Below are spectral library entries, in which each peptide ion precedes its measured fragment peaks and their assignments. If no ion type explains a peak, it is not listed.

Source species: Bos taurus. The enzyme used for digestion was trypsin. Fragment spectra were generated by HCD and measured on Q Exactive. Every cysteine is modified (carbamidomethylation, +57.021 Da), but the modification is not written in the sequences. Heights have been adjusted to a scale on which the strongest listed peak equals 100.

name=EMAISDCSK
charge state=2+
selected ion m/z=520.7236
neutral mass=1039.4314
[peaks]
596.2339; 100 <y_5+> | 780.3555; 52 <y_7+> | 216.1371; 44 <y_2-H2O+> | 709.3176; 29 <y_6+> | 233.0961; 26 <a_2+> |
147.1129; 19 <y_1+> | 394.1761; 15 <y_3+> | 509.2049; 14 <y_4+> | 234.1437; 11 <y_2+> | 261.0904; 9 <b_2+> |
243.0787; 7 <b_2-H2O+> | 314.1161; 7 <b_3-H2O+>
Estimated confidence: very strong

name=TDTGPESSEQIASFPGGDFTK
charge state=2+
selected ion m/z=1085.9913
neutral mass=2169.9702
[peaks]
721.3510; 100 <y_7+> | 1026.4866; 44 <y_10+> | 955.4489; 29 <y_9+> | 868.4261; 22 <y_8+> | 1483.7190; 15 <y_14+> |
1139.5643; 13 <y_11+> | 899.4189; 12 <y_17++ isotope> | 1570.7260; 12 <y_15+> | 898.9202; 9 <y_17++> | 1267.6134; 9 <y_12+> |
670.2659; 9 <b_7-H2O+> | 601.2440; 7 <b_6+> | 703.3347; 7 <y_7-H2O+> | 1014.3900; 6 <b_10-H2O+> | 1397.6589; 6 <y_13+ isotope> |
1032.4083; 6 <b_10+> | 1216.5286; 6 <b_12+> | 395.2236; 6 <y_3+> | 927.4295; 6 <y_18++> | 1432.6455; 6 <b_14-H2O+> |
1198.5289; 6 <b_12-H2O+> | 1250.6069; 5 <y_12-NH3+> | 1396.6654; 5 <y_13+> | 583.2364; 5 <b_6-H2O+> | 227.1030; 5 <int(PE)> |
1128.4893; 5 <b_11-NH3+> | 1127.4807; 5 <b_11-H2O+> | 624.2940; 4 <y_6+> | 1145.4828; 4 <b_11+> | 1796.8536; 4 <y_17+> |
1077.4707; 4 <prec-NH3++> | 284.1231; 4 <int(GPE)> | 314.1341; 4 <int(PES)> | 248.1616; 4 <y_2+> | 688.2778; 4 <b_7+> |
575.2413; 3 <int(PGGDFT)> | 567.2848; 3 <y_5+>
Estimated confidence: very strong

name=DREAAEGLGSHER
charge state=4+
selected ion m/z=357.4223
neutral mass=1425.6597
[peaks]
585.2744; 100 <y_5+> | 472.2140; 87 <b_4+> | 543.2529; 59 <b_5+> | 433.7086; 54 <y_8-H2O++> | 293.1398; 50 <y_5++> |
401.1775; 42 <b_3+> | 143.1179; 41 <int(GL-CO)> | 175.1196; 38 <y_1+> | 304.1609; 37 <y_2+> | 378.1943; 35 <y_7++> |
444.2197; 34 <a_4+> | 221.1140; 33 <y_3++> | 441.2200; 22 <y_3+> | 171.1130; 17 <int(GL)> | 349.6814; 17 <y_6++> |
515.2606; 16 <a_5+> | 528.2538; 15 <y_4+> | 255.1101; 13 <b_2-NH3+> | 286.1507; 11 <y_2-H2O+> | 158.0914; 11 <y_1-NH3+> |
272.1358; 11 <b_2+> | 264.6302; 10 <y_4++> | 373.1814; 9 <a_3+> | 201.0880; 9 <int(EA)> | 755.3798; 9 <y_7+> |
442.7180; 8 <y_8++>
Estimated confidence: very strong